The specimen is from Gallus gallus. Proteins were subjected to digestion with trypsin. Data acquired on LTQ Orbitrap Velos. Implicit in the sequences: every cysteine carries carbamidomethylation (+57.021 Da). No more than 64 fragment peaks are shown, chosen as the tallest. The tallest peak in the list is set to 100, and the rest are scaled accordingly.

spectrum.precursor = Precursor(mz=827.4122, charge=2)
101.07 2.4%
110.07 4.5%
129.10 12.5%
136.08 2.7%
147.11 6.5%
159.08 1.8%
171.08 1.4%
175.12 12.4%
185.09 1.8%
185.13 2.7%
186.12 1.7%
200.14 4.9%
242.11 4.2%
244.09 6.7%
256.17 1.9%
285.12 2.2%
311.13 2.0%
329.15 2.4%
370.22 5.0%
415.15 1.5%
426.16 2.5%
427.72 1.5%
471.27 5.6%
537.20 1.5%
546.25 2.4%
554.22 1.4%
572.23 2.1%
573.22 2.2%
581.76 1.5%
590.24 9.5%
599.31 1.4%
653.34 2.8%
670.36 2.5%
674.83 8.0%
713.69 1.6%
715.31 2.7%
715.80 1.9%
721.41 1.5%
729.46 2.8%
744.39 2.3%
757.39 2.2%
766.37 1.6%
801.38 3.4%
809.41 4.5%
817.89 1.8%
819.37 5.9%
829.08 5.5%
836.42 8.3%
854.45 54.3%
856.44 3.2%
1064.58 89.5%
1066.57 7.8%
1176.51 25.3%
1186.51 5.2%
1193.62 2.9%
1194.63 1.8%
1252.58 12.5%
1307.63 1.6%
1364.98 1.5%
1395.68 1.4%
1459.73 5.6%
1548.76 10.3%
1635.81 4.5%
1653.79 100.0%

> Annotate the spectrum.
256.17 y2; 370.22 y3; 471.27 y4; 599.31 y5; 670.36 y6; 757.39 y7; 854.45 y8; 427.72 y8^2; 1064.58 y10; 1193.62 y11; 159.08 b2; 590.24 b6; 653.34 y6-17; 836.42 y8-18; 242.11 b3-18; 329.15 b4-18; 572.23 b6-18; 573.22 b6-17; 185.09 int. PS; 244.09 int. NE; 101.07 immonium Q

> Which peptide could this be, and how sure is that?
1. ASTSNEPLPSAQTNTK[+8.0142] (99%)

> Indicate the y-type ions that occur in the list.
y2, y3, y4, y5, y6, y7, y8, y10 and y11.

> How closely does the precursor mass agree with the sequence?
Against the calculated m/z of 827.4121, the error is +0.1 ppm.